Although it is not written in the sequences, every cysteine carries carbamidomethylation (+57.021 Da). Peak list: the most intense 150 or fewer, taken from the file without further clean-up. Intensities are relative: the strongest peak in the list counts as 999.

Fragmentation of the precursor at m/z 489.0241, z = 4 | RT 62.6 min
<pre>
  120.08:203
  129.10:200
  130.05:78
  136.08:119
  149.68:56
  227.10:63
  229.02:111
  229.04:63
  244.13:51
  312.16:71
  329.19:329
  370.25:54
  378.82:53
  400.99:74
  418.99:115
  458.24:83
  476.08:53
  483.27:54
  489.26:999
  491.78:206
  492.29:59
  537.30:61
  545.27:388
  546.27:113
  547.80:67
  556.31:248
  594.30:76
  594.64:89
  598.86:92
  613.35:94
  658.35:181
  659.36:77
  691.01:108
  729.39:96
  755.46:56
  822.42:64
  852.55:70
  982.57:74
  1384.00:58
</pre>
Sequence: KRVELLQDELALSEPRG
Certainty: 99%
Modifications: none
Error: -0.9 ppm
Cleavages seen: 8 of 16
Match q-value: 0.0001
Neutral mass: 1952.067 Da
Assigned peaks: [(227.10, "internal EP"), (312.16, "y3-NH3+"), (329.19, "y3+"), (370.25, "b6++"), (458.24, "y4+"), (483.27, "b8-NH3++"), (491.78, "b8++"), (492.29, "b8++ M+1"), (545.27, "y5+"), (546.27, "y5+ M+1"), (547.80, "b9-NH3++"), (556.31, "b9++"), (658.35, "y6+"), (659.36, "y6+ M+1"), (729.39, "y7+"), (982.57, "b8+")]

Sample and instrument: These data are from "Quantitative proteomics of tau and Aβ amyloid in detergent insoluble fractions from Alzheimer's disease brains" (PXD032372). In terms of species, the sample is from Homo sapiens. Experimental condition: material: frontal cortex; clinical group: Alzheimer's disease. Enzyme: Lys-N. The peptide ions were fragmented by HCD; the mass spectrometer was Orbitrap Eclipse.